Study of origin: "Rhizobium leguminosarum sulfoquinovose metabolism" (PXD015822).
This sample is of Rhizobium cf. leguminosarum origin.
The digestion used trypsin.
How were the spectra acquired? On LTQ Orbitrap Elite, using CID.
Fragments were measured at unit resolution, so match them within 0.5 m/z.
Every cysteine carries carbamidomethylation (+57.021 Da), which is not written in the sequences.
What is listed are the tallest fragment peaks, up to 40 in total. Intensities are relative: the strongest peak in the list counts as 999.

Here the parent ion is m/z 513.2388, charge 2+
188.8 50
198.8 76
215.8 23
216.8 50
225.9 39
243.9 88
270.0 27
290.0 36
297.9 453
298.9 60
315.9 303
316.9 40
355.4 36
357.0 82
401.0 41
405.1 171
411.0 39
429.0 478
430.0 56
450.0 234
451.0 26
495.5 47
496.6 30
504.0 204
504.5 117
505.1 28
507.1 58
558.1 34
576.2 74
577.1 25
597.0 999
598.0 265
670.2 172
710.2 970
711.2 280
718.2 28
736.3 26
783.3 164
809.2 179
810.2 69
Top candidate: DTVIFCDR, 99%
Modifications: only the fixed ones
Calculated monoisotopic mass: 1024.4648 Da
Explained intensity: 83%
Bonds covered: 5 of 7
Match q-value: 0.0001
Order not shown by the fragments: D1-T2, D7-R8
Assigned peaks:
188.8 50 a2
198.8 76 b2-18
215.8 23 n/a
216.8 50 n/a
225.9 39 n/a
243.9 88 n/a
270.0 27 n/a
290.0 36 y2
297.9 453 b3-18
298.9 60 n/a
315.9 303 b3
316.9 40 n/a
355.4 36 n/a
357.0 82 n/a
401.0 41 a4
405.1 171 y6^2
411.0 39 b4-18
429.0 478 b4
430.0 56 b4 M+1
450.0 234 y3
451.0 26 y3 M+1
495.5 47 n/a
496.6 30 n/a
504.0 204 prec-18^2
504.5 117 n/a
505.1 28 n/a
507.1 58 n/a
558.1 34 b5-18
576.2 74 b5
577.1 25 b5 M+1
597.0 999 y4
598.0 265 y4 M+1
670.2 172 n/a
710.2 970 y5
711.2 280 y5 M+1
718.2 28 b6-18
736.3 26 b6
783.3 164 n/a
809.2 179 y6
810.2 69 y6 M+1